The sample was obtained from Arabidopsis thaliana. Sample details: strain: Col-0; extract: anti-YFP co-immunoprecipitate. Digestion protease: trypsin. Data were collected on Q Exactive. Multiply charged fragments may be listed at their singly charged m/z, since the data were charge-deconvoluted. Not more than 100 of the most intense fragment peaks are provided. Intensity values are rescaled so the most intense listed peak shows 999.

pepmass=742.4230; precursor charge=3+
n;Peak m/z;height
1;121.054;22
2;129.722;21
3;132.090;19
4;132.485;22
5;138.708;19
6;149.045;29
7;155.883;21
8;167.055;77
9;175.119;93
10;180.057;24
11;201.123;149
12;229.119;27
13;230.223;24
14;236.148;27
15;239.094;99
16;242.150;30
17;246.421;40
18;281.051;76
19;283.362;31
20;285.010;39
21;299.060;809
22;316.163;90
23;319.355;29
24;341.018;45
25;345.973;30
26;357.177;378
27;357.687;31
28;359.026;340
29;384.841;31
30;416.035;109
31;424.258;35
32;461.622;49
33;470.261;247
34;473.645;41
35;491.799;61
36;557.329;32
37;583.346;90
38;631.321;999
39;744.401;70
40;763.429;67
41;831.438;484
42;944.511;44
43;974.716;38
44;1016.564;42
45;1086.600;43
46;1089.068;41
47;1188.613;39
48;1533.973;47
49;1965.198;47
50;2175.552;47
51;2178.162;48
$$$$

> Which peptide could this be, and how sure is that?
DLQLIASSVVLAALSIPPFDR
ID confidence: 0.99

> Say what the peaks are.
631.321 (y5) | 831.438 (y7) | 357.177 (b3) | 470.261 (b4) | 201.123 (a2) | 175.119 (y1) | 583.346 (b5) | 316.163 (y5++) | 744.401 (y6) | 944.511 (y8) | 1086.600 (y10) | 242.150 (int(LQ)) | 229.119 (b2)

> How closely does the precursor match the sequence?
A theoretical m/z of 742.4228 puts the error at +0.2 ppm.

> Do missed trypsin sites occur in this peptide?
There are none.